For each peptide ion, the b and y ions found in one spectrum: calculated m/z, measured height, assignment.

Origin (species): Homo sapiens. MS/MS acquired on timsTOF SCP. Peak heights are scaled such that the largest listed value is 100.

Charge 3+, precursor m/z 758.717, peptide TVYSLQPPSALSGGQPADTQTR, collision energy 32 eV
364.187 38 b3
394.698 79 y7++
451.219 47 b4
505.273 66 y4
615.807 54 y12++
620.300 28 y5
651.326 59 y13++
692.361 46 b6
788.390 66 y7
789.414 47 b7
791.895 100 y16++
916.448 23 y8
973.470 34 y9
973.499 28 b9
1044.536 15 b10
1117.523 34 y11
1301.644 26 y13

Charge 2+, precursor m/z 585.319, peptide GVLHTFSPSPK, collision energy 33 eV
244.166 72 y2
331.198 45 y3
407.240 58 b4
428.250 23 y4
508.288 55 b5
515.282 100 y5
655.356 41 b6
662.351 58 y6
742.388 48 b7
763.398 53 y7
900.457 68 y8
926.473 71 b9

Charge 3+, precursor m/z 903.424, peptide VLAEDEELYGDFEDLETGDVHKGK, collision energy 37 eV
284.197 84 b3
528.266 41 b5
657.309 100 b6
823.886 63 y15++
899.436 18 b8
905.418 62 y16++
1148.516 64 y20++
1213.037 49 y21++
1248.556 77 y22++

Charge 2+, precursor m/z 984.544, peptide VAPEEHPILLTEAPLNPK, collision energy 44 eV
244.166 85 y2
358.208 70 y3
526.251 100 b5
568.345 99 y5
639.382 74 y6
663.310 62 b6
869.473 37 y8
982.557 69 y9
986.531 94 b9

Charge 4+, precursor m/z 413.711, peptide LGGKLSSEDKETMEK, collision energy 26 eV
276.155 100 y2
322.192 68 b7++
356.229 54 b4
383.194 82 y6++
407.196 55 y3
508.244 78 y4
548.745 94 y9++
592.261 91 y10++
623.320 28 b12++
637.286 39 y5
643.377 59 b7
648.803 92 y11++
880.408 71 y7

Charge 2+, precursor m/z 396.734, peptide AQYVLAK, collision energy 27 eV
331.234 100 y3
430.302 47 y4
462.235 70 b4
593.366 83 y5
721.424 37 y6

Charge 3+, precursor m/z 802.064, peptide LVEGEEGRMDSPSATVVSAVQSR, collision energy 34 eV
342.202 57 b3
373.711 57 y7++
390.210 100 y3
399.224 55 b4
489.278 55 y4
501.240 62 b9++
528.266 45 b5
558.753 72 b10++
560.315 57 y5
601.330 57 y12++
602.269 80 b11++
647.347 88 y6
657.309 83 b6
729.830 62 b14++
746.416 72 y7
767.880 13 y15++
780.354 42 b15++
829.888 34 b16++
845.484 57 y8
874.441 49 y17++
879.422 49 b17++
938.963 34 y18++
946.532 34 y9
1001.472 36 b9
1003.484 55 y19++
1007.991 61 b20++
1017.569 45 y10
1031.995 42 y20++
1096.516 62 y21++
1104.601 49 y11
1116.499 47 b10
1203.531 39 b11